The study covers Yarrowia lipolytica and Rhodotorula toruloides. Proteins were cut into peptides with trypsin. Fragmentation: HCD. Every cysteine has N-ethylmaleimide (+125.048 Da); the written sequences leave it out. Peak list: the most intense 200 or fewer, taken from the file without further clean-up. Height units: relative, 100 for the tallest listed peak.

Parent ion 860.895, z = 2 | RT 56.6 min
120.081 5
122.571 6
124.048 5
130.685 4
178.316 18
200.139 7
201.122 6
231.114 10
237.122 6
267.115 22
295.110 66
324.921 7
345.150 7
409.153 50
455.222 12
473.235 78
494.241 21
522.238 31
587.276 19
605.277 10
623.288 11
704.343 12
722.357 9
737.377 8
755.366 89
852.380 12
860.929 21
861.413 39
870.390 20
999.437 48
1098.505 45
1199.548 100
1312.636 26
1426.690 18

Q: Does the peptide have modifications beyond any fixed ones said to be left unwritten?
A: Yes, this peptide has oxidation on M1.

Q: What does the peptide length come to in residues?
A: Number of residues: 16.

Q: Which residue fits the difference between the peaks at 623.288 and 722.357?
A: With a residue mass of 99.068, valine (V) matches the gap of 99.069.

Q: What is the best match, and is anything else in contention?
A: M(+15.99)FNITVEDPANPGGDK
Certainty: almost certain, 99%

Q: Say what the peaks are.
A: 473.235 [y(5)] | 587.276 [y(6)] | 755.366 [y(8)] | 870.390 [y(9)] | 999.437 [y(10)] | 1098.505 [y(11)] | 1199.548 [y(12)] | 1312.636 [y(13)] | 1426.690 [y(14)] | 295.110 [b(2)] | 409.153 [b(3)] | 522.238 [b(4)] | 623.288 [b(5)] | 722.357 [b(6)] | 455.222 [y(5)-H2O] | 231.114 [b(2)-CH4SO] | 605.277 [b(5)-H2O] | 704.343 [b(6)-H2O] | 267.115 [a(2)] | 494.241 [a(4)] | 852.380 [precursor-NH3++] | 201.122 [int(TV)] | 120.081 [Imm-F]

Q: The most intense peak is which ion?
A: For m/z 1199.548, the assignment is y(12): the last 12 residues (TVEDPANPGGDK), charge 1+.

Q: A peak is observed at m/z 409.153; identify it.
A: m/z 409.153 is due to b(3), that is, the first 3 residues (MFN), charge 1+.

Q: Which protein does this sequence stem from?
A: proline--tRNA ligase (Rt10032_c03g1373, A0A511KBP8, Rhodotorula toruloides), residues 445 to 460 (not unique: other genes encoding it, 2).

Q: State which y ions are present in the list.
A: y5, y6, y8, y9, y10, y11, y12, y13 and y14.